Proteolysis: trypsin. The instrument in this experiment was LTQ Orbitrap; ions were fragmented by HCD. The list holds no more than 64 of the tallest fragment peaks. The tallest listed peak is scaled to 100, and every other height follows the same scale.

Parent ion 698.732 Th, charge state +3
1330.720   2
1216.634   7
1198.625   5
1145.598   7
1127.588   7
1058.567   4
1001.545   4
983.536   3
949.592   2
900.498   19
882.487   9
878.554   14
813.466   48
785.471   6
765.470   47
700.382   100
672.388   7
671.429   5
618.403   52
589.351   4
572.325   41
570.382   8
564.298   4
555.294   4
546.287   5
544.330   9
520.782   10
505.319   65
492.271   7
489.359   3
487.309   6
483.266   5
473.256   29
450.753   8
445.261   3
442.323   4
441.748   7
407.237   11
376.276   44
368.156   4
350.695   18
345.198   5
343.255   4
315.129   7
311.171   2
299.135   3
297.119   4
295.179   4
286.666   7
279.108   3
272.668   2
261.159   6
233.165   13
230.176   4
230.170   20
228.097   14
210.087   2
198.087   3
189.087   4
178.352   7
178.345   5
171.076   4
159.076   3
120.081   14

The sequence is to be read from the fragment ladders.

The neutral mass of the precursor (m/z 698.732, 3+) is 2093.174 Da.

y ladder (C-terminus first), start = water + proton (19.018):
y1 376.276: +357.258 = K(+229.16)
y2 505.319: +129.043 = E
y3 618.403: +113.084 = L/I
y4 765.470: +147.067 = F
y5 878.554: +113.084 = L/I
y6 949.592: +71.038 = A
From the final y ion to the whole peptide (MH+): 1144.59 = unidentified residues

b ions in order from the N-terminus, measured from a proton (1.007):
b1 345.198: +344.191 = D with the terminal +229.16
b2 473.256: +128.058 = Q
b3 572.325: +99.069 = V
b4 700.382: +128.057 = Q
b5 813.466: +113.084 = L/I
b6 900.498: +87.032 = S
b7 1001.545: +101.047 = T
b8 1058.567: +57.022 = G
b9 1145.598: +87.031 = S
b10 1216.634: +71.036 = A

Sequence matched: [TMT6plex]-DQVQISTGSALFIEK[TMT6plex] (theoretical mass 2093.177 Da). Note that the steps do not separate L from I.

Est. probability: 99%
Peaks accounted for:
  120.081 imm(F)
  159.076 internal TG
  171.076 internal ST-18
  189.087 internal ST
  230.170 cleaved tag
  233.165 internal LF-28
  261.159 internal LF
  345.198 b1
  376.276 y1
  445.261 a2
  473.256 b2
  487.309 y2-18
  505.319 y2
  544.330 a3
  555.294 b3-17
  572.325 b3
  618.403 y3
  672.388 a4
  700.382 b4
  765.470 y4
  785.471 a5
  813.466 b5
  878.554 y5
  882.487 b6-18
  900.498 b6
  949.592 y6
  983.536 b7-18
  1001.545 b7
  1058.567 b8
  1127.588 b9-18
  1145.598 b9
  1198.625 b10-18
  1216.634 b10